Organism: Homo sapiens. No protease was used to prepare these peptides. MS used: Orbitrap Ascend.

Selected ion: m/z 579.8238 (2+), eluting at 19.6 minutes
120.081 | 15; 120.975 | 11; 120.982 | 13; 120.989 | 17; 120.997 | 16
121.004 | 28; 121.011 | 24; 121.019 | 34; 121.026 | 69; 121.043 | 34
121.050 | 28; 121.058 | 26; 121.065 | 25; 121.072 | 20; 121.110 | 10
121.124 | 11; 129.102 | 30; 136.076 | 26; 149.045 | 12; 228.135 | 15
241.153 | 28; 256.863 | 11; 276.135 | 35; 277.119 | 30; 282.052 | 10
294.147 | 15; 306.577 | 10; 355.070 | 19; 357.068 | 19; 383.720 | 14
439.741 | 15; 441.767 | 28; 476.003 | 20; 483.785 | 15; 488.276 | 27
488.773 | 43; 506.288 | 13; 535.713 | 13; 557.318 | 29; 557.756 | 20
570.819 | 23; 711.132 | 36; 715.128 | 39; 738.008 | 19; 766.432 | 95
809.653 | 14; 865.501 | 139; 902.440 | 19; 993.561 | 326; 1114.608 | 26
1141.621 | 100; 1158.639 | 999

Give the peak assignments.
{"F immonium": 120.081, "y2-H2O": 276.135, "y2-NH3": 277.119, "y2": 294.147, "b6²⁺": 383.720, "b8-H2O²⁺": 488.276, "b8-NH3²⁺": 488.773, "precursor-H2O²⁺": 570.819, "b6": 766.432, "b7": 865.501, "y7": 902.440, "b8": 993.561, "precursor": 1158.639}

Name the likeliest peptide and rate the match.
KKRHTDVQF
Conf.: 98%